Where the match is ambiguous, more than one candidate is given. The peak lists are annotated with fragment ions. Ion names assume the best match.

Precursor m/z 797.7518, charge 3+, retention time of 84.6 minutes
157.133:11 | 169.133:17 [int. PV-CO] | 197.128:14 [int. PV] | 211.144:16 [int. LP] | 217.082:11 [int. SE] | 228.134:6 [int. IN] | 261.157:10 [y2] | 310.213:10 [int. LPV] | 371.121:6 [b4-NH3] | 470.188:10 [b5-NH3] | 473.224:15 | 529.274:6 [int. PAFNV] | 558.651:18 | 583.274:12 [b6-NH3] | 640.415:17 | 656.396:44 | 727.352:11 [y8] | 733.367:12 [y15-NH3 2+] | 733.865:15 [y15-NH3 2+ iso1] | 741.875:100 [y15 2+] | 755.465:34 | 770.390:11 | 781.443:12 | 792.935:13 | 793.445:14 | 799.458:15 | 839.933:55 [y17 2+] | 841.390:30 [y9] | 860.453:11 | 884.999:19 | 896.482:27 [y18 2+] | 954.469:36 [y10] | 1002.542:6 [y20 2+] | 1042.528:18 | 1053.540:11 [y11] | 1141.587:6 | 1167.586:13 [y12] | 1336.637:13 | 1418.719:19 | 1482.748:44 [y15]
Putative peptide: GNSEVILPVPAFNVINGGSHAGNK
Chance of being right: 0.90
Formula: C105H167N31O33 | Calculated monoisotopic mass: 2390.2343 Da | Error: -0.3 ppm | Matched intensity: 62% | Cleavages seen: 10 of 23 | Order not shown by the fragments: G1-E4, V5-I6, P8-V9, P10-F12, G17-G22, N23-K24

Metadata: Species sampled: Homo sapiens. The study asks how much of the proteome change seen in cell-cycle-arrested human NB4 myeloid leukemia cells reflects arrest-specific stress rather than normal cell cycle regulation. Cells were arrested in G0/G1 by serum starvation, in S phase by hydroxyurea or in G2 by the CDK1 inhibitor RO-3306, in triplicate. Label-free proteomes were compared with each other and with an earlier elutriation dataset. Sample details: strain: NB4; material: cells; medium: RPMI-1640; method: label-free nanoLC-MS/MS, Q Exactive, Top10 HCD. MS2 fragmentation method: HCD.